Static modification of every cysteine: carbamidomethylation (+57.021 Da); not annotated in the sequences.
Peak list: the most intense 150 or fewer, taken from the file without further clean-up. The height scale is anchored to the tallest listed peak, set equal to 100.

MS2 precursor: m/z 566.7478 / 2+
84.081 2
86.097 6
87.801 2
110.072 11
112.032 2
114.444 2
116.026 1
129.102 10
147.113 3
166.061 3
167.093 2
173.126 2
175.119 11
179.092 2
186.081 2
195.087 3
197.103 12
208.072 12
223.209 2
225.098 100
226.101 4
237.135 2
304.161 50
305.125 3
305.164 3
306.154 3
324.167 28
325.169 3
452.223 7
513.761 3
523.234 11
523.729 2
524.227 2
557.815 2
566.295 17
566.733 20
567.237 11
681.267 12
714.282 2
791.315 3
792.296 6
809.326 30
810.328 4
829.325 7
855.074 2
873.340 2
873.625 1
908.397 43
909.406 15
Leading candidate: SHVQMMDER
Probability correct: 0.99
Also possible: nothing close
Mods: none
Calculated mass: 1131.4801 Da
Precursor mass error: +0.8 ppm
Share of listed intensity explained: 75%
Bonds covered: 6 of 8
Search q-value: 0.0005
Protein match: Paramyosin (PSYICH_LOCUS13448, A0A9P0GJG3)
Ions assigned: b2 at 225.098, y2 at 304.161, y7 at 908.397, y6 at 809.326, b3 at 324.167, y7 isotope at 909.406, y5 at 681.267, a2 at 197.103, imm H at 110.072, y1 at 175.119, y8++ at 523.234, b4 at 452.223, b7 at 829.325, y6-NH3 at 792.296, y6 isotope at 810.328, b2 isotope at 226.101, b3-H2O at 306.154, b3 isotope at 325.169, y6-H2O at 791.315, y2 isotope at 305.164, internal HV at 237.135

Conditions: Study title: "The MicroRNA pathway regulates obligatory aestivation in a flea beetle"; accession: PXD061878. Source species: Psylliodes chrysocephalus. Recorded for this sample: material: whole body, adult females (pool of 4). Proteins were digested with trypsin. Spectra from Q Exactive, fragmentation method HCD.